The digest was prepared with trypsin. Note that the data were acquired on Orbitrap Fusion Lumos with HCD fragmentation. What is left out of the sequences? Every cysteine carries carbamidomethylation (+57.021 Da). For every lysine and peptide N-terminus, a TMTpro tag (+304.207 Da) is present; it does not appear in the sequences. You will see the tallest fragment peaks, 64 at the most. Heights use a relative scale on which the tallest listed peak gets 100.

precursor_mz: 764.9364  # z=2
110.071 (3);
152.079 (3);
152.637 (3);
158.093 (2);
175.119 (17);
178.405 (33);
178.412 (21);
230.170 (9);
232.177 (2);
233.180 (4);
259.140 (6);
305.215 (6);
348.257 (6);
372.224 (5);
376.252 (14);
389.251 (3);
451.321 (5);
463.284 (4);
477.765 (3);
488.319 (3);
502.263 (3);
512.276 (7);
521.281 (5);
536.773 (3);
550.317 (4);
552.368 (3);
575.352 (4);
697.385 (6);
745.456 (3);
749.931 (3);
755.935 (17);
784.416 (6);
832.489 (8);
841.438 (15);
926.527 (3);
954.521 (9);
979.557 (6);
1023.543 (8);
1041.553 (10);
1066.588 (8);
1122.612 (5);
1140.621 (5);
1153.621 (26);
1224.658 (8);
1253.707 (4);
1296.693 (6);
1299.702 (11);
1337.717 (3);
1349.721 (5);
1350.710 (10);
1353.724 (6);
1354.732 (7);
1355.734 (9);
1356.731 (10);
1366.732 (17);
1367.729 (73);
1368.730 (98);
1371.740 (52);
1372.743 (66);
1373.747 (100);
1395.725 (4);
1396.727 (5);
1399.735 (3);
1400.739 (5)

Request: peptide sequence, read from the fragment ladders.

A neutral mass of 1527.858 Da follows from the precursor at m/z 764.9364 with charge 2+.

y ladder, read from the C-terminal end, beginning with water plus a proton (19.018):
y1 175.119: +156.101 = R
y3 389.251: +214.132 = perhaps L/I + T (order unknown)
y4 488.319: +99.068 = V
y5 575.352: +87.033 = S
y7 745.456: +170.104 = perhaps A + V, or G + L/I (order unknown)
y8 832.489: +87.033 = S
y9 979.557: +147.068 = F
y10 1066.588: +87.031 = S
y11 1153.621: +87.033 = S
MH+ - last y ion: 375.24 = A with the terminal +304.21

b series, N-terminal end first, starting from the mass of a proton (1.007):
b1 376.252: +375.245 = A with the terminal +304.21
b2 463.284: +87.032 = S
b3 550.317: +87.033 = S
b4 697.385: +147.068 = F
b5 784.416: +87.031 = S
b6 841.438: +57.022 = G
b7 954.521: +113.083 = L/I
b8 1041.553: +87.032 = S
b9 1140.621: +99.068 = V
b10 1253.707: +113.086 = L/I
Difference between MH+ less water and the last b ion: 257.15 = perhaps R + T (order unknown)

Across the two ladders, b 1253.707 to the complement of y 175.119: 101.05 = T

Sequence matched: ASSFSGISVLTR (theoretical mass 1527.858 Da). The mass differences alone cannot distinguish L from I.

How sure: secure, 99%
Identified fragments:
158.093: y1-NH3
175.119: y1
259.140: y2-NH3
305.215: tag ion
348.257: a1
372.224: y3-NH3
376.252: b1
389.251: y3
463.284: b2
488.319: y4
550.317: b3
575.352: y5
697.385: b4
745.456: y7
755.935: precursor-H2O²⁺
784.416: b5
832.489: y8
841.438: b6
926.527: a7
954.521: b7
979.557: y9
1023.543: b8-H2O
1041.553: b8
1066.588: y10
1122.612: b9-H2O
1140.621: b9
1153.621: y11
1253.707: b10